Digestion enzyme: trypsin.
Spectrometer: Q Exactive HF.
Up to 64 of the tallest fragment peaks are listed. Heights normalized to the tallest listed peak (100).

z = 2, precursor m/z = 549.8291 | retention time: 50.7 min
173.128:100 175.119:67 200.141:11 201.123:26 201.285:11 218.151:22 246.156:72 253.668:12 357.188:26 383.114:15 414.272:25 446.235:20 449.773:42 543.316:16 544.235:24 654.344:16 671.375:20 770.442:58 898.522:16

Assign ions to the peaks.
218.151	y2 +AK
414.272	y4 +PV
543.316	y5 +E
671.375	y6 +Q
770.442	y7 +V
449.773	y8 2+ +K
201.123	b2 +SL
200.141	y2-H2O
654.344	y6-NH3
173.128	a2

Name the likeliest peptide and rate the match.
SLKVQEPVAK
Certainty: near certain

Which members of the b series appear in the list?
b2.

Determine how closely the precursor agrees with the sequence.
The calculated m/z comes out at 549.8295, for an error of -0.7 ppm.

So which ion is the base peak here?
Ion: a2. m/z: 173.128. Corresponds to the first 2 residues (SL), charge 1+, minus CO.